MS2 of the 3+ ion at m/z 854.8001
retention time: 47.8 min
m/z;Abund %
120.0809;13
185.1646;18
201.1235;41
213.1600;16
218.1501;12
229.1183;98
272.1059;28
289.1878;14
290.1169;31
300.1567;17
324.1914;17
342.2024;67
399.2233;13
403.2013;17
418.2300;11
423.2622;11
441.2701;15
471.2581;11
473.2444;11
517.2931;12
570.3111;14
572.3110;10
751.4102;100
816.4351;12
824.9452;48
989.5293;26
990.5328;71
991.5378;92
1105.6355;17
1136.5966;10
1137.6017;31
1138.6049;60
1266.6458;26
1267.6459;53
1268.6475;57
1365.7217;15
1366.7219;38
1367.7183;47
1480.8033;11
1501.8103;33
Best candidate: MSALLDLAVFPGNQGGPLEHIIAAK
How sure: probable
Mass error: +4.2 ppm; Neutral mass: 2561.378 Da; Order taken from the database: M1-A3, L5-V9, P11-Q14, G15-I22, A24-K25
What each peak is: 751.4102 y15^2 | 824.9452 y16^2 | 201.1235 y2-NH3 | 1501.8103 y15 | 1137.6017 b22^2 | 290.1169 b3 | 272.1059 b3-H2O | 1105.6355 y11 | 403.2013 b4 | 300.1567 DLA internal | 289.1878 y3 | 120.0809 imm(F) | 399.2233 DLAV internal | 218.1501 y2 | 816.4351 y16-NH3^2
Another precursor seems to contribute: EVIVEFPFEVVAEAK, 2+, precursor 853.46. Ions: 229.1183 b2 | 342.2024 b3 | 418.2300 y4 | 441.2701 b4 | 570.3111 b5 | 989.5293 y9 | 1136.5966 y10

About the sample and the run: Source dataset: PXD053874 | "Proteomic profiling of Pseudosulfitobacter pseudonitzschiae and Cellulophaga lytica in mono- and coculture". Organisms in this study: Cellulophaga lytica and Pseudosulfitobacter pseudonitzschiae. The study examines how coculture on agar affects the proteomes of the marine bacteria Pseudosulfitobacter pseudonitzschiae SW and Cellulophaga lytica PlyA2, which interact through microbial hitchhiking. Monocultures of each strain and cocultures were grown on rich marine agar, with four biological replicate plates per condition, and analysed by label-free shotgun proteomics. Cells harvested from RMAR agar plates, lysed in SDS/DTT buffer by sonication, digested using protein aggregation capture on microparticles; nano-LC (nLC1000) Orbitrap Exploris 480 data-dependent MS/MS, label-free quantification with MaxQuant. Conditions of this sample: material: cells from agar colonies; medium: RMAR agar (1.2% agar). Proteins were proteolysed with trypsin. Instrument used: Orbitrap Exploris 480. Fragmentation used: HCD.